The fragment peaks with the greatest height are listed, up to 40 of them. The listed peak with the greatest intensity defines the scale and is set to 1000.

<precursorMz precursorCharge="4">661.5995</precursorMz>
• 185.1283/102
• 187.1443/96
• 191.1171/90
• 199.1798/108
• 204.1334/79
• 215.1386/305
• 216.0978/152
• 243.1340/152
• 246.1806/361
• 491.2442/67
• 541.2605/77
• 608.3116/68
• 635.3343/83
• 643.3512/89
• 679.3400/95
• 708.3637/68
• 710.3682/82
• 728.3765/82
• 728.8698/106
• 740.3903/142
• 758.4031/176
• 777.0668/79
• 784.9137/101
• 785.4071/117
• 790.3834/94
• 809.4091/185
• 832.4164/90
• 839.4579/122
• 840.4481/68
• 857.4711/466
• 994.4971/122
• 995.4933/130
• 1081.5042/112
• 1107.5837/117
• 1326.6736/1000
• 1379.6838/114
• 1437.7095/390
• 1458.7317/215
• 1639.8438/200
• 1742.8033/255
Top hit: KVQLSDSVFAIEPNNH[+57.0215]AVYLDVK, probability 15% or KVQLSDSVFAIEPNNHAVYLD[+57.0215]VK, probability 15% or none of these, probability 70%
Fragment ions (first sequence):
• 185.1283/102 <internal-AI>
• 187.1443/96 <?>
• 191.1171/90 <?>
• 199.1798/108 <?>
• 204.1334/79 <?>
• 215.1386/305 <internal-IE-CO>
• 216.0978/152 <?>
• 243.1340/152 <internal-IE>
• 246.1806/361 <y2>
• 491.2442/67 <?>
• 541.2605/77 <?>
• 608.3116/68 <?>
• 635.3343/83 <?>
• 643.3512/89 <?>
• 679.3400/95 <?>
• 708.3637/68 <?>
• 710.3682/82 <?>
• 728.3765/82 <?>
• 728.8698/106 <?>
• 740.3903/142 <b7-H2O>
• 758.4031/176 <b7>
• 777.0668/79 <?>
• 784.9137/101 <y13(2+)>
• 785.4071/117 <?>
• 790.3834/94 <?>
• 809.4091/185 <?>
• 832.4164/90 <?>
• 839.4579/122 <b8-H2O>
• 840.4481/68 <b8-NH3>
• 857.4711/466 <b8>
• 994.4971/122 <?>
• 995.4933/130 <?>
• 1081.5042/112 <?>
• 1107.5837/117 <?>
• 1326.6736/1000 <y11>
• 1379.6838/114 <?>
• 1437.7095/390 <y12-H2O>
• 1458.7317/215 <?>
• 1639.8438/200 <y14>
• 1742.8033/255 <?>

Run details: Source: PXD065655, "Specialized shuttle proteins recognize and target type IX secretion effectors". Sample from Flavobacterium johnsoniae. Conditions of this sample: strain: CJ1827 (streptomycin-resistant derivative of ATCC 17061); material: cell lysate; medium: Casitone Yeast Extract (CYE); extract: anti-GFP co-immunoprecipitation after DSSO cross-linking. Protein cleavage by trypsin. Data acquired on Q Exactive Plus. Where isotope peaks gave a fragment's charge, it was converted to its singly charged m/z.